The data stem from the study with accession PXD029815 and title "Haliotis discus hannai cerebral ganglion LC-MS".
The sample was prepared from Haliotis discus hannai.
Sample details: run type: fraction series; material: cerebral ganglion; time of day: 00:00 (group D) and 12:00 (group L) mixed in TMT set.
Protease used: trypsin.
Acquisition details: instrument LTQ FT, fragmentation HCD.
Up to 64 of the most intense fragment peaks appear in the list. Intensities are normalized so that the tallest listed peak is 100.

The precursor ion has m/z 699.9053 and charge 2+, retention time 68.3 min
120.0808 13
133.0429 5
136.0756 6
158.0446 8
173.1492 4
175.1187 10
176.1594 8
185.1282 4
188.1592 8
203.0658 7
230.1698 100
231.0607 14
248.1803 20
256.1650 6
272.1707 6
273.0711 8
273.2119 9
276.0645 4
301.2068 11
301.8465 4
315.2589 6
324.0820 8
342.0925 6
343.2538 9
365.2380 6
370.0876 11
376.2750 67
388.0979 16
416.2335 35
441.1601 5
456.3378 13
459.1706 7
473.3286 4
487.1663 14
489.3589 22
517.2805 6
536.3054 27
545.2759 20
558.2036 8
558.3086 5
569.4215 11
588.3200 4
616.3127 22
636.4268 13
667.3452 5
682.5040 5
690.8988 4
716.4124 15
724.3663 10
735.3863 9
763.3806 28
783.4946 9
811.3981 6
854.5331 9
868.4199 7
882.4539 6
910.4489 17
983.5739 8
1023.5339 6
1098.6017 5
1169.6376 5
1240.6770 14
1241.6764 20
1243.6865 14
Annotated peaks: 376.2750 y1 | 489.3589 y2 | 636.4268 y3 | 783.4946 y4 | 854.5331 y5 | 983.5739 y6 | 1098.6017 y7 | 301.2068 b1 | 416.2335 b2 | 545.2759 b3 | 616.3127 b4 | 763.3806 b5 | 910.4489 b6 | 1023.5339 b7 | 273.2119 a1 | 517.2805 a3 | 588.3200 a4 | 735.3863 a5 | 882.4539 a6 | 690.8988 prec-18(2+) | 120.0808 immonium F | 230.1698 cleaved tag
Matches: {"[TMT6plex]-ADEAFFLK[TMT6plex]": "very high"}
PTMs: a TMT 6/10/11-plex tag on the N-terminus and a TMT 6/10/11-plex tag on K8; Formula: C61[13C]8H105N11[15N]2O17; Error: -0.0 ppm; Bond coverage: 7 of 7; Protein match: Hemocyanin type 1 (A0A7R6RYX0); Location: 2473-2480; Neutral mass: 1397.796 Da; Peptide ends: one end was not made by the enzyme